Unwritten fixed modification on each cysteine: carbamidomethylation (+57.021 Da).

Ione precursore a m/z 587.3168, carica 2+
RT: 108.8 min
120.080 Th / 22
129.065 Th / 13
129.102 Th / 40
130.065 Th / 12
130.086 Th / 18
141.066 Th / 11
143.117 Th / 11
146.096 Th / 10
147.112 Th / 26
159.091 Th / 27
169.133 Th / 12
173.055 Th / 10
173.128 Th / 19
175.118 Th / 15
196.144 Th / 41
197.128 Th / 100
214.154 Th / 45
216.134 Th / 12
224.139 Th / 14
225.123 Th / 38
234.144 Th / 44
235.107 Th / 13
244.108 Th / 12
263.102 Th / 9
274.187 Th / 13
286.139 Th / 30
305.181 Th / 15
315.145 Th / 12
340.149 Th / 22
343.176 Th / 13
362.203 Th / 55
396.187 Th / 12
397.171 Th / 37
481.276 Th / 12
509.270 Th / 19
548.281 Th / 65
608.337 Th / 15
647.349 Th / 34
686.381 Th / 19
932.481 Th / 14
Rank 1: QLDGLVWGASK
Confidence: 99%
Mods: none | Calculated monoisotopic mass: 1172.6190 Da | Matched intensity: 67% | Neutral mass: 1172.619 Da | Termini: one end was not made by the enzyme
Peaks accounted for:
int(GA) 129.065
y1-H2O 129.102
y1-NH3 130.086
y1 147.112
imm(W) 159.091
int(DG) 173.055
a2 214.154
y2-H2O 216.134
b2-H2O 224.139
b2-NH3 225.123
y2 234.144
int(WG) 244.108
int(LDG) 286.139
y3 305.181
int(WGA) 315.145
b3-NH3 340.149
int(VWG) 343.176
y4 362.203
b4-H2O 396.187
b4-NH3 397.171
b5-H2O 509.270
y5 548.281
b6-H2O 608.337
y6 647.349
y9 932.481

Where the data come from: The sample is from Homo sapiens. The study characterises S656, a molecular glue degrader that drives CRL4-dependent degradation of cyclin K, found in a phenotypic screen of primary acute myeloid leukemia specimens. Whole-proteome mass spectrometry compared OCI-AML5 cells treated for 5 hours with 8 µM S656 or DMSO vehicle in biological triplicate. Conditions of this sample: strain: OCI-AML5; material: cells. Digestion of the proteins employed trypsin. Mass spectrometer: Q Exactive HF. Fragmentation method: HCD.